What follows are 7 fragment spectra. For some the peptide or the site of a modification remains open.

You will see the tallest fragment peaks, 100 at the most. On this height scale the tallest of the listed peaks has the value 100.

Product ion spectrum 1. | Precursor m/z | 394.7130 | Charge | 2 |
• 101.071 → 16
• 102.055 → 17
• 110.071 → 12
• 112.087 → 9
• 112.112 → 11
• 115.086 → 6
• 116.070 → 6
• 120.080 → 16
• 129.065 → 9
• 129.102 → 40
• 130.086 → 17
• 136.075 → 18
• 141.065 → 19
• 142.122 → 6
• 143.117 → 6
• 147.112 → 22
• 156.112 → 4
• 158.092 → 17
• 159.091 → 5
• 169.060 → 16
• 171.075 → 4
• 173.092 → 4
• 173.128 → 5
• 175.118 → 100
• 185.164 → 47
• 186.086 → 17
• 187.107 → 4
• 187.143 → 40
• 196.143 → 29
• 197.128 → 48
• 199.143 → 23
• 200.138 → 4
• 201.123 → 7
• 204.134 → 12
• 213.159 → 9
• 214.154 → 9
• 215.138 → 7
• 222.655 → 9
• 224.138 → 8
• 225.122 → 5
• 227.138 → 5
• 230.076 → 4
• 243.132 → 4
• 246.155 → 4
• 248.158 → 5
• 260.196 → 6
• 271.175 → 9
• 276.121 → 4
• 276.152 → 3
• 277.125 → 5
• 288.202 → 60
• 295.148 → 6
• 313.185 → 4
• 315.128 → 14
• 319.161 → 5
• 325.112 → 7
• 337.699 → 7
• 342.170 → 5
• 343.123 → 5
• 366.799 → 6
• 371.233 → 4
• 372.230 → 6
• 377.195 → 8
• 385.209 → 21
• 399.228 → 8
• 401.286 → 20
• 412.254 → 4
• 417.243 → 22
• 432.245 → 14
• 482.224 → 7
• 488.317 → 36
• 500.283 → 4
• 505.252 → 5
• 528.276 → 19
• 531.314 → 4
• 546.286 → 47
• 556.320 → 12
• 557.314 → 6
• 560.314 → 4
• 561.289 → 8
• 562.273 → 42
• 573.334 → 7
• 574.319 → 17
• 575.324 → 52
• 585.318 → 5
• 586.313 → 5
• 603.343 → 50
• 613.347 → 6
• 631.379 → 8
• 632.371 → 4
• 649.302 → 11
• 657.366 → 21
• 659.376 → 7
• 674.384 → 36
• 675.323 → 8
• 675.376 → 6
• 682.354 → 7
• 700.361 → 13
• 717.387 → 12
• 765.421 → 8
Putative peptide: ANDSILR
Reliability: strong, 90%
Molecular formula: C32H57N11O12; Error: -9.3 ppm; Intensity explained: 26%; Bonds covered: 6 of 6; Stretches of unproven order: none
Labelled peaks:
y1	175.118
y2	288.202
y3	401.286
y4	488.317
y5	603.343
y6	717.387
b2	186.086
y2-NH3	271.175
y5-NH3	586.313
y6-NH3	700.361
b2-NH3	169.060
a2	158.092
Imm-R-NH3	112.087

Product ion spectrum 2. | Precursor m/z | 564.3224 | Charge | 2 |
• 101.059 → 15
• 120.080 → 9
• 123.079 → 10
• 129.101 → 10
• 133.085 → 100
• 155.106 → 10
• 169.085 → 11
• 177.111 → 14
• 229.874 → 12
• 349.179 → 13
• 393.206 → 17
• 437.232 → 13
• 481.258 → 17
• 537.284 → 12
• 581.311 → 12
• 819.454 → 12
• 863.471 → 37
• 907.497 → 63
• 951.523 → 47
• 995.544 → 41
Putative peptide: no confident match

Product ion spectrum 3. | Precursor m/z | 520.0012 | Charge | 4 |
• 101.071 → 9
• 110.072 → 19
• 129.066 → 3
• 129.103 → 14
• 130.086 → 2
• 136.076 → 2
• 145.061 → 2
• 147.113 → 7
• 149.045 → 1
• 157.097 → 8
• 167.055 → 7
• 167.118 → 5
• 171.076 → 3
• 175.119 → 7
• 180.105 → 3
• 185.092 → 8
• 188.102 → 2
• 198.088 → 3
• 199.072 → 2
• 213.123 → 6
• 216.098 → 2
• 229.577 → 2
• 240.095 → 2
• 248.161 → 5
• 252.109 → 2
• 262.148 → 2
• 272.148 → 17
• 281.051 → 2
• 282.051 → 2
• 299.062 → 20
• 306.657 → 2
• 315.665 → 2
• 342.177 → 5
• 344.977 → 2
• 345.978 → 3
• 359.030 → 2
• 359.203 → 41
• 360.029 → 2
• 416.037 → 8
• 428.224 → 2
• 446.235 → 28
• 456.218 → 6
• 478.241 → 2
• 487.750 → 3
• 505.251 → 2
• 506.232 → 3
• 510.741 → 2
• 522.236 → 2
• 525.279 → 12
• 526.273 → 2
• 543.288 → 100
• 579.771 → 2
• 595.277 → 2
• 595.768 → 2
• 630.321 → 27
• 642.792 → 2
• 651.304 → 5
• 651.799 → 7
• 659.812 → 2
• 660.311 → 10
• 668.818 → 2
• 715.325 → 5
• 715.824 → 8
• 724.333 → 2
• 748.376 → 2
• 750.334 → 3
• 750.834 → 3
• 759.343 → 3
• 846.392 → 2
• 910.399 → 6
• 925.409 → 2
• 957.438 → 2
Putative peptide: no peptide assigned

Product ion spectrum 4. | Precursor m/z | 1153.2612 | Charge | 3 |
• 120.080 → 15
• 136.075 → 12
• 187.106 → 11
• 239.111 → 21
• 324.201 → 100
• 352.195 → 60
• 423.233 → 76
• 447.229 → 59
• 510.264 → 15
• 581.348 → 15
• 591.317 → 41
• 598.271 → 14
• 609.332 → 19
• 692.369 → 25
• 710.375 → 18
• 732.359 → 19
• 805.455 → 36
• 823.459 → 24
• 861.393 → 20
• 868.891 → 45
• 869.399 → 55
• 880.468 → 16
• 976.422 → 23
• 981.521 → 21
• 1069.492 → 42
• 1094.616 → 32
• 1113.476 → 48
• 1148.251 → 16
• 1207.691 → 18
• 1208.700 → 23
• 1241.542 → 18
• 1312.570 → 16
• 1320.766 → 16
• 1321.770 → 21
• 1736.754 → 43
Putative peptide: unknown

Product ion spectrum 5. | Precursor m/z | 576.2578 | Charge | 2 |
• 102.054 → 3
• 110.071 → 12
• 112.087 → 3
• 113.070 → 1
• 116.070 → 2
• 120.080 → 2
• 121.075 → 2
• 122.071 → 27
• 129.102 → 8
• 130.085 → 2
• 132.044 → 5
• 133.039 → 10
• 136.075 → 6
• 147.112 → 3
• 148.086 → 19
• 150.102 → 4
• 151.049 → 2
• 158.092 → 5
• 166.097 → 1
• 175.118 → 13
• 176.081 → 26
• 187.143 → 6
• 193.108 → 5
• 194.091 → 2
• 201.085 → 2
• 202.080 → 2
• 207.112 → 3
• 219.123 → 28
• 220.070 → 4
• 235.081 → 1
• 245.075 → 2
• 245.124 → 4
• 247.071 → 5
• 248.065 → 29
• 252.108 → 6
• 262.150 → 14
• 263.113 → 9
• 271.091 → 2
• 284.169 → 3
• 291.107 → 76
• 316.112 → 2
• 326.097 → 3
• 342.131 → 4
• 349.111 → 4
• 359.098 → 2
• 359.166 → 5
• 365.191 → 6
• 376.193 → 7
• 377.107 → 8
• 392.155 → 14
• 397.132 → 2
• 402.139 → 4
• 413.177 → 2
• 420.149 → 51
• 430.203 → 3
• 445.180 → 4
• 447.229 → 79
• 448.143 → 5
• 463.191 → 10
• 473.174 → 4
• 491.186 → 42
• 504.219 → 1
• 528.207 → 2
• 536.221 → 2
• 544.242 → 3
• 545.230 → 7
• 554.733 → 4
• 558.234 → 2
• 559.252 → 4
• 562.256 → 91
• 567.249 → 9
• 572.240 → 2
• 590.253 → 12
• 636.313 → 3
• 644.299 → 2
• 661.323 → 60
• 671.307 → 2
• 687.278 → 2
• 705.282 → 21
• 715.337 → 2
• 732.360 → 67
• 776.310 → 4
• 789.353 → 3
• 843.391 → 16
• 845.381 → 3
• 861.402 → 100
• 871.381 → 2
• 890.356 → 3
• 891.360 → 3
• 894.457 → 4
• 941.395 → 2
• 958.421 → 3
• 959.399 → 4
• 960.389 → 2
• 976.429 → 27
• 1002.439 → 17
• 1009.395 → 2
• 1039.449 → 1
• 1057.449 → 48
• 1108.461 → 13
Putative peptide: unassigned

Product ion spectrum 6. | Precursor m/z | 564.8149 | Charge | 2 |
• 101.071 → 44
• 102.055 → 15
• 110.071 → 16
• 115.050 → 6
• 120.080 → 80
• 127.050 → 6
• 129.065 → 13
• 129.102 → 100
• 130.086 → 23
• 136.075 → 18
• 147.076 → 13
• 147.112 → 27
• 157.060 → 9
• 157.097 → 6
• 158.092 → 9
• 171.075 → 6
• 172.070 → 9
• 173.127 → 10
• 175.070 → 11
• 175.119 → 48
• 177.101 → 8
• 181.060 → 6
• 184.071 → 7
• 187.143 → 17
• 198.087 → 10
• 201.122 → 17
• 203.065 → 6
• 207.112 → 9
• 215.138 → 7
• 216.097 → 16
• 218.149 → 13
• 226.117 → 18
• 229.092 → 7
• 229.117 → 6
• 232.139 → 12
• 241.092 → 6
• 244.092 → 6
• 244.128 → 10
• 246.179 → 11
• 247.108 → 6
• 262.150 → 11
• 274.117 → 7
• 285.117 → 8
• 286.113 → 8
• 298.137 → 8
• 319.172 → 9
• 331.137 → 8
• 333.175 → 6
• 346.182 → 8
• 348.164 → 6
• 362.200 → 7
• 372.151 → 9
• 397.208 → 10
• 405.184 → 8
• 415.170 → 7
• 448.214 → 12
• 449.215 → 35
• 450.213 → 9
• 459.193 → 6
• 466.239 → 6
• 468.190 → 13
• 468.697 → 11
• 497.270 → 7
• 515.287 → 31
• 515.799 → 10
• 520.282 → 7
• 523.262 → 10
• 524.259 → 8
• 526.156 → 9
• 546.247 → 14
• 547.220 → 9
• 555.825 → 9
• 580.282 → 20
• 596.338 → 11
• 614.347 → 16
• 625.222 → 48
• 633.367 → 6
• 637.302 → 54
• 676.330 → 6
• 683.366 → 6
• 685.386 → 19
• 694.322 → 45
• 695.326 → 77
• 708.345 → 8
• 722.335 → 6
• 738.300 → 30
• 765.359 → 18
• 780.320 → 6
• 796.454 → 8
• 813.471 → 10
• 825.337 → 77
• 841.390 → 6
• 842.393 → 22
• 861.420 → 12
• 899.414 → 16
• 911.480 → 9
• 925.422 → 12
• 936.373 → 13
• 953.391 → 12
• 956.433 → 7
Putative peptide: DSLKAPALDKA
Reliability: strong, 90%
Molecular formula: C49H85N13O17; Error: -3.0 ppm; Intensity explained: 9%; Bonds covered: 6 of 10; Stretches of unproven order: D1-S2, L3-K4, P6-A7, K10-A11
Labelled peaks:
y2	218.149
y3	333.175
y6	614.347
y7	685.386
b2	203.065
b7	683.366
b8	796.454
b9	911.480
y2-NH3	201.122
y6-H2O	596.338
b3-H2O	298.137
b5-H2O	497.270
a2	175.070

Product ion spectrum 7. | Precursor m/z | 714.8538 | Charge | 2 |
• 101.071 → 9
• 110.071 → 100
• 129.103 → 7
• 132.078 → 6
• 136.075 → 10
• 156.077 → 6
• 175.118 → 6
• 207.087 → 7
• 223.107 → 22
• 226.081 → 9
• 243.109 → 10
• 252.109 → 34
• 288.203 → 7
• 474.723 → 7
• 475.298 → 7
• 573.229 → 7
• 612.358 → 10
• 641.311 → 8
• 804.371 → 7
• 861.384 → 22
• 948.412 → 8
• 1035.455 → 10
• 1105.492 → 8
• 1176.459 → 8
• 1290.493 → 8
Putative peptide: unknown

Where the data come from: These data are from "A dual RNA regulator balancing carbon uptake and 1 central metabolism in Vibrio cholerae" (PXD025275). Species sampled: Vibrio cholerae O1 biovar El Tor str. N16961. Co-immunoprecipitation proteomics to identify proteins binding the small protein VcdP in Vibrio cholerae. Wild-type cells carrying an empty vector control or a SPA-tagged VcdP over-expression plasmid were pulled down with anti-FLAG antibody, in three replicates each. Proteolysis: trypsin. The spectra come from Q Exactive Plus, and fragmentation was by HCD.